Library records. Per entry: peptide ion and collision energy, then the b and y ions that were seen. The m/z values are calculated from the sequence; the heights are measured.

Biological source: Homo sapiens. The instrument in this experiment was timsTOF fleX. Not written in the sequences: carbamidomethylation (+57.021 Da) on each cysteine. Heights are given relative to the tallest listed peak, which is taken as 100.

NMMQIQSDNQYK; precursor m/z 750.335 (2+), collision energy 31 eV
mz 246.091 abund 64 b2
mz 310.176 abund 35 y2
mz 377.131 abund 82 b3
mz 505.190 abund 47 b4
mz 552.278 abund 65 y4
mz 618.274 abund 73 b5
mz 667.305 abund 49 y5
mz 746.332 abund 53 b6
mz 754.337 abund 100 y6
mz 833.364 abund 16 b7
mz 882.395 abund 57 y7
mz 948.391 abund 50 b8
mz 995.479 abund 59 y8
mz 1123.538 abund 59 y9
mz 1190.493 abund 41 b10
mz 1254.578 abund 9 y10
mz 1353.556 abund 16 b11

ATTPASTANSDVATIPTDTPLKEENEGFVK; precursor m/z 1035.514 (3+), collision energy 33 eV
mz 274.140 abund 33 b3
mz 442.230 abund 80 b5
mz 529.262 abund 57 b6
mz 852.428 abund 100 y15^2+
mz 995.012 abund 62 y18^2+
mz 1332.156 abund 93 y25^2+

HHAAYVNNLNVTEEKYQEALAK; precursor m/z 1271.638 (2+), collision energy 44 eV
mz 275.125 abund 100 b2
mz 402.271 abund 88 y4
mz 1020.501 abund 49 b9
mz 1134.544 abund 17 b10
mz 1309.663 abund 45 y11

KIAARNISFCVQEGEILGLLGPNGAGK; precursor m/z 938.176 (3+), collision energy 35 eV
mz 442.253 abund 19 y10^2+
mz 555.338 abund 12 y12^2+
mz 713.394 abund 25 y8
mz 826.454 abund 21 y17^2+
mz 826.478 abund 6 y9
mz 883.500 abund 15 y10
mz 965.514 abund 47 b17^2+
mz 994.025 abund 100 b18^2+
mz 1080.062 abund 89 y21^2+
mz 1241.168 abund 38 b23^2+

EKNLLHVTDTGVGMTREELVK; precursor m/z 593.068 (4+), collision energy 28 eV
mz 243.140 abund 62 b4^2+
mz 246.181 abund 58 y2
mz 372.188 abund 40 b3
mz 468.269 abund 79 b8^2+
mz 598.356 abund 8 b5
mz 617.350 abund 50 y5
mz 660.353 abund 100 y12^2+
mz 717.867 abund 98 y13^2+
mz 768.390 abund 45 y14^2+
mz 817.925 abund 42 y15^2+
mz 834.483 abund 23 b7
mz 1005.999 abund 34 b18^2+
mz 1062.541 abund 37 b19^2+

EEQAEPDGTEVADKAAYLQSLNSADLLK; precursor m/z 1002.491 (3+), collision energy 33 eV
mz 387.151 abund 50 b3
mz 488.308 abund 35 y4
mz 587.231 abund 81 b5
mz 682.875 abund 92 y12^2+
mz 799.310 abund 56 b7
mz 817.959 abund 68 y15^2+
mz 873.504 abund 32 y8
mz 959.439 abund 91 b18^2+
mz 960.525 abund 30 y18^2+
mz 960.536 abund 86 y9
mz 1023.469 abund 72 b19^2+
mz 1123.527 abund 50 b21^2+
mz 1201.679 abund 34 y11
mz 1210.121 abund 100 y23^2+
mz 1373.638 abund 68 b26^2+

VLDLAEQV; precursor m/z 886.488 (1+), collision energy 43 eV
mz 246.145 abund 8 y2
mz 328.187 abund 29 b3
mz 375.187 abund 26 y3
mz 441.271 abund 28 b4
mz 446.225 abund 47 y4
mz 512.308 abund 27 b5
mz 559.309 abund 4 y5
mz 641.350 abund 51 b6
mz 674.336 abund 24 y6
mz 769.409 abund 100 b7
mz 787.420 abund 23 y7

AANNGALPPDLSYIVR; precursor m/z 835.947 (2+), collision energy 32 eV
mz 274.187 abund 43 y2
mz 371.167 abund 53 b4
mz 612.310 abund 100 b7
mz 637.367 abund 48 y5
mz 1059.583 abund 54 y9
mz 1172.667 abund 7 y10
mz 1300.726 abund 24 y12

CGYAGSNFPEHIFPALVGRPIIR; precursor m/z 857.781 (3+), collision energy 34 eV
mz 381.123 abund 38 b3
mz 452.160 abund 72 b4
mz 546.356 abund 98 y10^2+
mz 596.213 abund 43 b6
mz 619.890 abund 89 y11^2+
mz 710.256 abund 34 b7
mz 857.325 abund 30 b8
mz 858.009 abund 46 y15^2+
mz 931.544 abund 47 y16^2+
mz 1032.081 abund 23 y18^2+
mz 1060.592 abund 100 y19^2+
mz 1096.110 abund 24 y20^2+
mz 1333.563 abund 67 b12

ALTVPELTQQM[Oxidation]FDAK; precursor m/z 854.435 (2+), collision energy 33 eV
mz 286.176 abund 54 b3
mz 333.177 abund 64 y3
mz 385.245 abund 54 b4
mz 480.245 abund 31 y4
mz 724.424 abund 16 b7
mz 755.339 abund 38 y6
mz 825.472 abund 27 b8
mz 883.398 abund 25 y7
mz 953.530 abund 31 b9
mz 984.445 abund 24 y8
mz 1081.589 abund 24 b10
mz 1097.530 abund 35 y9
mz 1226.572 abund 18 y10
mz 1323.625 abund 100 y11

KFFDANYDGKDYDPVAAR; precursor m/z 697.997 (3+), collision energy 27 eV
mz 317.193 abund 15 y3
mz 513.314 abund 100 y5
mz 546.278 abund 47 y10^2+
mz 603.791 abund 37 y11^2+
mz 609.303 abund 3 b5
mz 628.341 abund 25 y6
mz 685.323 abund 36 y12^2+
mz 723.346 abund 32 b6
mz 777.863 abund 24 y14^2+
mz 790.339 abund 34 b13^2+
mz 791.405 abund 25 y7
mz 835.376 abund 27 y15^2+
mz 886.409 abund 42 b7
mz 906.432 abund 16 y8
mz 908.910 abund 30 y16^2+
mz 982.445 abund 32 y17^2+
mz 1001.436 abund 8 b8
mz 1058.458 abund 15 b9
mz 1091.548 abund 24 y10
mz 1206.575 abund 12 y11
mz 1301.580 abund 3 b11
mz 1369.638 abund 26 y12

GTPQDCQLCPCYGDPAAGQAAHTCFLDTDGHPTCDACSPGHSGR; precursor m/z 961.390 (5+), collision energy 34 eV
mz 384.188 abund 82 b4
mz 464.706 abund 77 y9^2+
mz 610.306 abund 72 y6
mz 652.759 abund 91 y12^2+
mz 659.245 abund 100 b6
mz 787.304 abund 42 b7
mz 900.388 abund 78 b8
mz 928.405 abund 12 y9
mz 963.876 abund 86 y18^2+
mz 1043.432 abund 10 y10
mz 1060.419 abund 95 b9
mz 1178.481 abund 83 b22^2+